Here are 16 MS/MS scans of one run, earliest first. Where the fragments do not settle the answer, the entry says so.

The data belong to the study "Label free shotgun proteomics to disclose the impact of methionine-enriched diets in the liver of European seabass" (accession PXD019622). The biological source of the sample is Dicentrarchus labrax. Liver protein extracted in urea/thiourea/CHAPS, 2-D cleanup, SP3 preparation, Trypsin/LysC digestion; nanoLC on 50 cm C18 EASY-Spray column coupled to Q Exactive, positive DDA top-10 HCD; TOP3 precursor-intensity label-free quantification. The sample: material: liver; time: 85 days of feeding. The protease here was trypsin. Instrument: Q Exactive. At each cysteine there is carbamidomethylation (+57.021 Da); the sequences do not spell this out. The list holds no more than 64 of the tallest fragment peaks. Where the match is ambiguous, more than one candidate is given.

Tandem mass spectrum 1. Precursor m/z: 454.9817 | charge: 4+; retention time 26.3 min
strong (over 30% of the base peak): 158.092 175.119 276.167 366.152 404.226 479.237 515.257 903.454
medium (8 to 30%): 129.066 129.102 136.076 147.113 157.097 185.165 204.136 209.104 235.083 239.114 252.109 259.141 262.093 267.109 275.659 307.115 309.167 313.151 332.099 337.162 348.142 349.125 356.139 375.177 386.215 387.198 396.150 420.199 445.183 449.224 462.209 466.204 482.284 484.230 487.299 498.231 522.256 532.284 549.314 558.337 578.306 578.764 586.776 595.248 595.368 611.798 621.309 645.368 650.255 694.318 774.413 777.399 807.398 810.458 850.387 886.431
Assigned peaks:
175.119 y1 +R
276.167 y2 +T
404.226 y3 +Q
532.284 y4 +Q
645.368 y5 +L
774.413 y6 +E
903.454 y7 +E
366.152 b3 +NNH
479.237 b4 +L
578.306 b5 +V
777.399 b8 +GAA
522.256 b10^2 +HE
586.776 b11^2 +E
158.092 y1-NH3
259.141 y2-NH3
386.215 y3-H2O
387.198 y3-NH3
515.257 y4-NH3
886.431 y7-NH3
611.798 y11-NH3^2
348.142 b3-H2O
349.125 b3-NH3
462.209 b4-NH3
449.224 b9-NH3^2
129.066 internal GA
129.102 internal VG-CO
157.097 internal VG
209.104 internal AH
239.114 internal HE-CO
252.109 internal NH
267.109 internal HE
337.162 internal GAAH
396.150 internal HEE
Proposed peptide: NNHLVGAAHEELQQTR (almost certain)
Modified residues: none | Monoisotopic mass: 1815.8976 Da

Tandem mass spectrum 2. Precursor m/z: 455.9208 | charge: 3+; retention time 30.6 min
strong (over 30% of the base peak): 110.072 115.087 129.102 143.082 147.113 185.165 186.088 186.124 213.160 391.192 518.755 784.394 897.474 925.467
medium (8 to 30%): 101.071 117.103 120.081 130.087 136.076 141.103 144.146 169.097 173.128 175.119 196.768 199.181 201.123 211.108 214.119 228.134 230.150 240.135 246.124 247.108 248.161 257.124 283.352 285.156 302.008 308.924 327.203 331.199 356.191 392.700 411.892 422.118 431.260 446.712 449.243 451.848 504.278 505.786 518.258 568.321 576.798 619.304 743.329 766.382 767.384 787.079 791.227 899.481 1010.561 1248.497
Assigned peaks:
147.113 y1 +K
431.260 y4 +GQV
568.321 y5 +H
784.394 y7 +SE
392.700 y7^2
897.474 y8 +L
449.243 y8^2
1010.561 y9 +L
505.786 y9^2
143.082 b2 +AA
257.124 b3 +N
356.191 b4 +V
129.102 y1-H2O
130.087 y1-NH3
766.382 y7-H2O
115.087 a2
285.156 internal ANV
327.203 internal NVL
101.071 Imm-Q
110.072 Imm-H
Proposed peptide: AANVLLSEHGQVK (almost certain)
Modified residues: none | Monoisotopic mass: 1364.7412 Da

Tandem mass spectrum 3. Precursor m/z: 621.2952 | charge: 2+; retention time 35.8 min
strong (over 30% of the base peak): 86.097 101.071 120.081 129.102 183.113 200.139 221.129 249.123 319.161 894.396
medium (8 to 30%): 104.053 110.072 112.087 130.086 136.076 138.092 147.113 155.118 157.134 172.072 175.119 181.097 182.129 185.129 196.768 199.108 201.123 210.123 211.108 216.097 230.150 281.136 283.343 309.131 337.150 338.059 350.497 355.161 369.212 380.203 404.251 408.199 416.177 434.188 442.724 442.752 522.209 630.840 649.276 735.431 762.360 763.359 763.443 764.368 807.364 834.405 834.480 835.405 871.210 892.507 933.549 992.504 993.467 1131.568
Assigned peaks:
147.113 y1 +K
404.251 y4 +ASV
807.364 y8
894.396 y9 +S
993.467 y10 +V
249.123 b2 +TF
129.102 y1-H2O
130.086 y1-NH3
221.129 a2
216.097 internal SGA
120.081 Imm-F
Proposed peptide: TFVSGACDASVK (highly likely)
Modified residues: only the fixed ones | Monoisotopic mass: 1240.5758 Da
Likely co-fragmented peptide: GGGHVAQIYAIR (2+), giving b3 172.072, y1 175.119, b4 309.131, b5 408.199, y6 763.443, y7 834.480, y8 933.549

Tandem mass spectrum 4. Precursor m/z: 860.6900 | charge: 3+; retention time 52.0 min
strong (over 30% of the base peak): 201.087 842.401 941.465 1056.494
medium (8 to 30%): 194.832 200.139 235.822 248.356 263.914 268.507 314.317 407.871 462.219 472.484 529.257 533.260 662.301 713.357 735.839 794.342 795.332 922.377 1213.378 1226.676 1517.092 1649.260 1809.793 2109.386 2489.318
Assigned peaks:
462.219 y4
533.260 y5 +A
662.301 y6 +E
922.377 y8 +EM
713.357 b6
842.401 b7 +E
941.465 b8 +V
1056.494 b9 +D
200.139 internal AK
201.087 internal AE
Proposed peptide: LERENAEVDGDDDAEEMEAKAED (highly likely)
Modified residues: none | Monoisotopic mass: 2579.0453 Da

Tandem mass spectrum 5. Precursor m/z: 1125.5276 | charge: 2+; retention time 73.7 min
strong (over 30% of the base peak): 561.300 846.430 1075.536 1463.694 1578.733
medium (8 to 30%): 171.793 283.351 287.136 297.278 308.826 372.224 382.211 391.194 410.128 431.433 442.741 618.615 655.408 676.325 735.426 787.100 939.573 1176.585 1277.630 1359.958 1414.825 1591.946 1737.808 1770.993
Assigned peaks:
391.194 y3 +SER
561.300 y5 +GL
676.325 y6 +D
846.430 y8 +GL
1075.536 y10 +TQ
1176.585 y11 +T
1277.630 y12 +T
1463.694 y14 +GE
1578.733 y15 +D
287.136 b4
382.211 b5-H2O
Proposed peptide: GTAGLNGTDGETTTQGLDGLSER (highly likely)
Modified residues: none | Monoisotopic mass: 2249.0408 Da

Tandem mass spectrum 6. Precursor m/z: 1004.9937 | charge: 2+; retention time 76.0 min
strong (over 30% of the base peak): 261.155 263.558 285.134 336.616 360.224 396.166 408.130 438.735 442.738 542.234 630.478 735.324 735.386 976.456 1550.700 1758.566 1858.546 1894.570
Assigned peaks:
261.155 y2 +NK
360.224 y3 +V
285.134 b2 +HF
542.234 b4 +EQ
976.456 b8
1550.700 b13
396.166 b3-H2O
Proposed peptide: HFEQYGTLTDCVVVVNK (highly likely)
Modified residues: only the fixed ones | Monoisotopic mass: 2007.9724 Da

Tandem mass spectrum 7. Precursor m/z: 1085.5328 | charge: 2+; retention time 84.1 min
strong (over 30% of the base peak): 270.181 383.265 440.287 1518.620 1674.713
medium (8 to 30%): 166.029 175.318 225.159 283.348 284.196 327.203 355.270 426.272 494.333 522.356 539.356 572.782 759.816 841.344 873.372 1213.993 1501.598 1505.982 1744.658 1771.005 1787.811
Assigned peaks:
1518.620 y12
759.816 y12^2
1674.713 y14 +GV
1787.811 y15 +L
270.181 b3 +GLV
383.265 b4 +I
1501.598 y12-NH3
355.270 a4
284.196 internal ILG
Proposed peptide: GLVILGVPCNQFGHQENCK (about even)

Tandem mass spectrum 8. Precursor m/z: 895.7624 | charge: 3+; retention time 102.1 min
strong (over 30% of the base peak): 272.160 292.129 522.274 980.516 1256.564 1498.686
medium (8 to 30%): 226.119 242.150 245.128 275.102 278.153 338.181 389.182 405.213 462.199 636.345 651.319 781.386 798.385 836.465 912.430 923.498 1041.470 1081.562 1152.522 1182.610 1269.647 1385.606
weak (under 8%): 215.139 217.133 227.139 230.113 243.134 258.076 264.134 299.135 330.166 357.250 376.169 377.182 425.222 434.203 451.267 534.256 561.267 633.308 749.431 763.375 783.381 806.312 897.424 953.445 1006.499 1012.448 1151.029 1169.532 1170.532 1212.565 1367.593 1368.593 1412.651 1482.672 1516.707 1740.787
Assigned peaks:
338.181 y2 +YR
451.267 y3 +I
636.345 y5 +NA
749.431 y6 +L
836.465 y7 +S
923.498 y8 +S
980.516 y9 +G
1081.562 y10 +T
1182.610 y11 +T
1269.647 y12 +S
1516.707 y14 +SC
242.150 b3 +AVA
781.386 b7
1006.499 b9 +PQ
1412.651 y13-NH3
1498.686 y14-H2O
763.375 b7-H2O
377.182 internal FTQ
389.182 internal QYP
Proposed peptide: AVAFTQYPQYSCSTTGSSLNAIYR (almost certain)
Modified residues: only the fixed ones | Monoisotopic mass: 2684.2541 Da
Likely co-fragmented peptide: YQLESQENFEPFMK (2+), giving y2 278.153, b2 292.129, b3 405.213, y3 425.222, y4 522.274, b4 534.256, y5 651.319, y6 798.385, y7 912.430, y8 1041.470, y9 1169.532, y10 1256.564, y11 1385.606

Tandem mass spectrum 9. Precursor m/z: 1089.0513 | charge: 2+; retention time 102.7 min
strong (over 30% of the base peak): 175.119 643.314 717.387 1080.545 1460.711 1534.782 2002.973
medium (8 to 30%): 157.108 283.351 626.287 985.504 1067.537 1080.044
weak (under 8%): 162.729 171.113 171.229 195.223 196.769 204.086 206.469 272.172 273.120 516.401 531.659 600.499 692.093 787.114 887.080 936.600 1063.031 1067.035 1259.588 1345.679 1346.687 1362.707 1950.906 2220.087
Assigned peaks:
175.119 y1 +R
717.387 y6
1362.707 y13
1534.782 y15 +TA
643.314 b7
985.504 b11
1345.679 b15
1460.711 b16 +D
2002.973 b21
157.108 y1-H2O
273.120 y2-NH3
626.287 b7-NH3
1080.044 parent-H2O^2
1080.545 parent-NH3^2
171.113 internal AV
1346.687 b15 13C
Proposed peptide: RGTGGVDTAAVGGVFDISNLDR (highly likely)
Modified residues: none | Monoisotopic mass: 2176.0873 Da

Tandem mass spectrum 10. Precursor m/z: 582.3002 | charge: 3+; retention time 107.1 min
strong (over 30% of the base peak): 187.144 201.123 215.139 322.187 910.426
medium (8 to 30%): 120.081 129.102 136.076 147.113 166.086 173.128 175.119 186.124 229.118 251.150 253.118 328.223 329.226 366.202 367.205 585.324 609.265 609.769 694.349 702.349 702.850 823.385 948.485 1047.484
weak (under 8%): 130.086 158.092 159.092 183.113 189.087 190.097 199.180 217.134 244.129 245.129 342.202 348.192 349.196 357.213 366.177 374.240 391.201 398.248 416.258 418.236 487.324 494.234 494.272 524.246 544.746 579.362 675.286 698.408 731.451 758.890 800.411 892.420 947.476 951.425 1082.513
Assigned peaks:
175.119 y1 +R
322.187 y2 +F
494.234 y4 +GD
694.349 y6 +LS
910.426 y8 +SE
1047.484 y9 +H
524.246 y9^2
702.349 y12^2 +KDL
758.890 y13^2 +I
229.118 b2 +DL
342.202 b3 +I
585.324 b5 +KD
698.408 b6 +L
418.236 b7^2 +H
158.092 y1-NH3
892.420 y8-H2O
201.123 a2
244.129 internal KD
251.150 internal LH
357.213 internal IKD
366.177 internal DLH
494.272 internal KDLH
120.081 Imm-F
702.850 y12^2 13C
Proposed peptide: DLIKDLHSELSGDFR (almost certain)
Modified residues: none | Monoisotopic mass: 1743.8792 Da

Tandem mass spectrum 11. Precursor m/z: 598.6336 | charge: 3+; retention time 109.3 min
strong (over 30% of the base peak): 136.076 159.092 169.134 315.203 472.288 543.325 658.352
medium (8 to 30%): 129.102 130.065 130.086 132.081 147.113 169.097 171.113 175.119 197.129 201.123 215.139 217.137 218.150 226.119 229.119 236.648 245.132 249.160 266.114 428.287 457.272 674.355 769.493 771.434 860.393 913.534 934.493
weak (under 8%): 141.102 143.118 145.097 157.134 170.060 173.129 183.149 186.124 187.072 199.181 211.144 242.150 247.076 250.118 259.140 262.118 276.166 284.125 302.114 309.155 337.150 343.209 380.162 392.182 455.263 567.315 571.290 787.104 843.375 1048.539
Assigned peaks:
175.119 y1 +R
276.166 y2 +T
472.288 y4 +PV
236.648 y4^2
543.325 y5 +A
658.352 y6 +D
771.434 y7 +L
934.493 y8 +Y
1048.539 y9 +N
245.132 b2 +IM
860.393 b8
259.140 y2-NH3
455.263 y4-NH3
843.375 b8-NH3
217.137 a2
141.102 internal PA-CO
169.097 internal PA
169.134 internal PV-CO
173.129 internal VT-CO
187.072 internal EG
197.129 internal PV
201.123 internal VT
226.119 internal GPA
229.119 internal LD
262.118 internal FN
266.114 internal EGP-H2O
284.125 internal EGP
392.182 internal YLD
136.076 Imm-Y
Proposed peptide: IMEGPAFNYLDAPVTR (almost certain)
Modified residues: none | Monoisotopic mass: 1792.8818 Da

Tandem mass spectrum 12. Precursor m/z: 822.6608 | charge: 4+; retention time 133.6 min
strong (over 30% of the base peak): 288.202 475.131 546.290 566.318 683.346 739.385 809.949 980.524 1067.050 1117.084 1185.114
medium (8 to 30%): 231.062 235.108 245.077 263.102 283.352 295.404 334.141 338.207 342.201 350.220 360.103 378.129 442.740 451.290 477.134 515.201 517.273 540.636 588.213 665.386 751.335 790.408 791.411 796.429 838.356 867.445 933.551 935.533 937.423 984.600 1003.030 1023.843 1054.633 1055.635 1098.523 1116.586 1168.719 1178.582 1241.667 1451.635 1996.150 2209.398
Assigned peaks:
288.202 y2 +LR
546.290 y4 +EE
683.346 y5 +H
796.429 y6 +I
809.949 y13^2
1067.050 y18^2
1116.586 y19^2 +V
1185.114 y20^2 +H
790.408 y20^3
1241.667 y21^2 +I
1023.843 y26^3
334.141 b3 +AFD
342.201 internal DII
350.220 internal IHV
360.103 internal DDE
378.129 internal FDD
475.131 internal DDED
1117.084 y19^2 13C
Proposed peptide: AFDDEDIIHVEGNVDPVRDIEIIHEELR (highly likely)
Modified residues: none | Monoisotopic mass: 3286.6106 Da

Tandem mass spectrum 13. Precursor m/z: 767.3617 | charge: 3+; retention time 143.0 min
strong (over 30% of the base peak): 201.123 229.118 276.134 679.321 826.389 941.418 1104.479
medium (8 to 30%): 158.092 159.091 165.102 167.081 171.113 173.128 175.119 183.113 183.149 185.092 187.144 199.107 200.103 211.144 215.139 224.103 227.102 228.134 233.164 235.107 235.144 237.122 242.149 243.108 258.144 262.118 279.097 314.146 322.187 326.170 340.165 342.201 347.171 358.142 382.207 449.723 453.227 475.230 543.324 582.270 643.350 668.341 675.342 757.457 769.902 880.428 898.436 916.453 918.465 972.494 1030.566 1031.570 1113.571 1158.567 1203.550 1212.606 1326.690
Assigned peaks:
175.119 y1 +R
322.187 y2 +F
453.227 y3 +M
582.270 y4 +E
679.321 y5 +P
340.165 y5^2
826.389 y6 +F
941.418 y7 +D
1104.479 y8 +Y
1203.550 y9 +V
276.134 b2 +FQ
347.171 b3 +A
475.230 b4 +Q
675.342 b6 +SL
158.092 y1-NH3
916.453 b9-H2O
171.113 internal LG
173.128 internal SL-CO
183.113 internal SL-H2O
199.107 internal PE-CO
200.103 internal QA
201.123 internal SL
227.102 internal PE
258.144 internal SLG
279.097 internal YD
358.142 internal PEM
Proposed peptide: FQAQSLGTTYVYDFPEMFR (almost certain)
Modified residues: none | Monoisotopic mass: 2299.0620 Da

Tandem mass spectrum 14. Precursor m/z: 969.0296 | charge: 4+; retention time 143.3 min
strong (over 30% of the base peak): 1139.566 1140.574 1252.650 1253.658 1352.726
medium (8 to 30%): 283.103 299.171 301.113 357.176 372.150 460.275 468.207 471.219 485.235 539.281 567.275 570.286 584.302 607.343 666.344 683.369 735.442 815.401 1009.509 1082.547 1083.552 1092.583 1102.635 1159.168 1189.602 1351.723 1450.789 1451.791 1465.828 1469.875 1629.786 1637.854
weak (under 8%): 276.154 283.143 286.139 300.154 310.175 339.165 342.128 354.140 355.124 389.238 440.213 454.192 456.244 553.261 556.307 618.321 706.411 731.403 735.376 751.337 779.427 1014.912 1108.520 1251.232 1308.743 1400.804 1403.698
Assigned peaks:
310.175 y2 +YK
1469.875 y12
735.442 y12^2
1102.635 y19^2
1159.168 y20^2 +L
1251.232 y22^2 +AI
1308.743 y23^2 +D
1400.804 y25^2 +AL
1014.912 y27^3 +LE
301.113 b3 +EGN
372.150 b4 +A
283.103 b3-H2O
354.140 b4-H2O
355.124 b4-NH3
Proposed peptide: EGNASGTTLLEALDAILPPARPTDKPLRLPLQDVYK (highly likely)
Modified residues: none | Monoisotopic mass: 3872.1048 Da
Likely co-fragmented peptide: LNAGEVVIGDGGFVFALEK (2+), giving y2 276.154, b3 299.171, y3 389.238, y4 460.275, b5 485.235, b6 584.302, y5 607.343, b7 683.369, y6 706.411, b12 1082.547, y11 1139.566, y12 1252.650, y13 1351.723, y14 1450.789

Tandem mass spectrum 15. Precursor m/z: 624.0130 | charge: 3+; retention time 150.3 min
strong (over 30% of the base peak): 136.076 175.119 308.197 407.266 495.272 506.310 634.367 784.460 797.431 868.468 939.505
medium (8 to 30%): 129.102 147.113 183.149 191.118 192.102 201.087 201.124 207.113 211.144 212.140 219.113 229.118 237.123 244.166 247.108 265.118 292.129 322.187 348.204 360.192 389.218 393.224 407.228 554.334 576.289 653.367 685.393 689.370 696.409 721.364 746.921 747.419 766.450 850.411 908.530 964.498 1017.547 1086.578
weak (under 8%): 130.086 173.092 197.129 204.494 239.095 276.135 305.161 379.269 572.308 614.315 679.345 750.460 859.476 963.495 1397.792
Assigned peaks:
175.119 y1 +R
322.187 y2 +F
393.224 y3 +A
506.310 y4 +L
634.367 y5 +Q
797.431 y6 +Y
868.468 y7 +A
939.505 y8 +A
1086.578 y9 +F
746.921 y13^2
265.118 b2 +YT
572.308 b5 +LPP
685.393 b6 +L
784.460 b7 +V
305.161 y2-NH3
247.108 b2-H2O
360.192 b3-H2O
766.450 b7-H2O
237.123 a2
183.149 internal LP-CO
191.118 internal FA-CO
211.144 internal LP
219.113 internal FA
292.129 internal YQ
308.197 internal LPP
389.218 internal VFAA
407.266 internal PPLV
554.334 internal PPLVF
136.076 Imm-Y
747.419 y13^2 13C
Proposed peptide: YTLPPLVFAAYQLAFR (almost certain)
Modified residues: none | Monoisotopic mass: 1869.0189 Da

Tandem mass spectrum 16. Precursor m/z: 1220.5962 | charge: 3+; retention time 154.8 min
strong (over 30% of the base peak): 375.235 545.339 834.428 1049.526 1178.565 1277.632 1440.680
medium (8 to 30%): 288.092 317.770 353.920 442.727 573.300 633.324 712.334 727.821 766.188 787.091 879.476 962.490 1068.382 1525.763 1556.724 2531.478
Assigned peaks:
375.235 y3 +TVR
545.339 y5 +GI
834.428 y8 +SSD
962.490 y9 +Q
1049.526 y10 +S
1178.565 y11 +E
1277.632 y12 +V
1440.680 y13 +Y
712.334 y13-NH3^2
1525.763 b14-H2O
Proposed peptide: FATTPIMSTYLVAFVIGEYDYVESQSSDGITVR (highly likely)
Modified residues: none | Monoisotopic mass: 3658.7753 Da